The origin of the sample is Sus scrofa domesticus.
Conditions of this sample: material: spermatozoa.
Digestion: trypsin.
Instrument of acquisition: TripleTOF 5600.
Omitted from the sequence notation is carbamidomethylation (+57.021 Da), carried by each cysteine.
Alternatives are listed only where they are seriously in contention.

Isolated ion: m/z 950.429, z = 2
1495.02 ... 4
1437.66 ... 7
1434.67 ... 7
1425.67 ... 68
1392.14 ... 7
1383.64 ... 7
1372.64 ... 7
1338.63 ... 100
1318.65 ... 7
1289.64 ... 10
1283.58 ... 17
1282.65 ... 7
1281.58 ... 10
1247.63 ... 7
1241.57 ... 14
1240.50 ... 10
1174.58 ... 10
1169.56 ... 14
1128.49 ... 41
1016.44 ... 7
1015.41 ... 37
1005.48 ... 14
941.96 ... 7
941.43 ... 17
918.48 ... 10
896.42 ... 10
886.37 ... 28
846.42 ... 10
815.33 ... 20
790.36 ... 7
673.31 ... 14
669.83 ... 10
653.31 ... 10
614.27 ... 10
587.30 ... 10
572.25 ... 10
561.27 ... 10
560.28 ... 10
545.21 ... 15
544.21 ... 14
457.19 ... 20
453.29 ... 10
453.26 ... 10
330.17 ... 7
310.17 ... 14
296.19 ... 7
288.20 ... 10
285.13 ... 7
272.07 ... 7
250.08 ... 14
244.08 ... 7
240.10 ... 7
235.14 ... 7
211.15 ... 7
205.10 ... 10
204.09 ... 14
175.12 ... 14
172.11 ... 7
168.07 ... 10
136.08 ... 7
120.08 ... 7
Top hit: QCSVSPLLEACAFMMR, 99%
Neutral mass: 1898.843 Da
What each peak is:
1495.02 ... 4 = n/a
1437.66 ... 7 = n/a
1434.67 ... 7 = n/a
1425.67 ... 68 = y12
1392.14 ... 7 = n/a
1383.64 ... 7 = n/a
1372.64 ... 7 = n/a
1338.63 ... 100 = y11
1318.65 ... 7 = n/a
1289.64 ... 10 = n/a
1283.58 ... 17 = n/a
1282.65 ... 7 = n/a
1281.58 ... 10 = n/a
1247.63 ... 7 = n/a
1241.57 ... 14 = y10
1240.50 ... 10 = n/a
1174.58 ... 10 = n/a
1169.56 ... 14 = n/a
1128.49 ... 41 = y9
1016.44 ... 7 = n/a
1015.41 ... 37 = y8
1005.48 ... 14 = n/a
941.96 ... 7 = n/a
941.43 ... 17 = precursor-H2O++
918.48 ... 10 = n/a
896.42 ... 10 = n/a
886.37 ... 28 = y7
846.42 ... 10 = n/a
815.33 ... 20 = y6
790.36 ... 7 = n/a
673.31 ... 14 = n/a
669.83 ... 10 = y11++
653.31 ... 10 = n/a
614.27 ... 10 = n/a
587.30 ... 10 = n/a
572.25 ... 10 = n/a
561.27 ... 10 = n/a
560.28 ... 10 = n/a
545.21 ... 15 = b5-NH3
544.21 ... 14 = b5-H2O
457.19 ... 20 = b4-H2O
453.29 ... 10 = n/a
453.26 ... 10 = n/a
330.17 ... 7 = n/a
310.17 ... 14 = n/a
296.19 ... 7 = n/a
288.20 ... 10 = n/a
285.13 ... 7 = n/a
272.07 ... 7 = b2-NH3
250.08 ... 14 = n/a
244.08 ... 7 = n/a
240.10 ... 7 = n/a
235.14 ... 7 = n/a
211.15 ... 7 = n/a
205.10 ... 10 = n/a
204.09 ... 14 = n/a
175.12 ... 14 = y1
172.11 ... 7 = n/a
168.07 ... 10 = n/a
136.08 ... 7 = n/a
120.08 ... 7 = imm(F)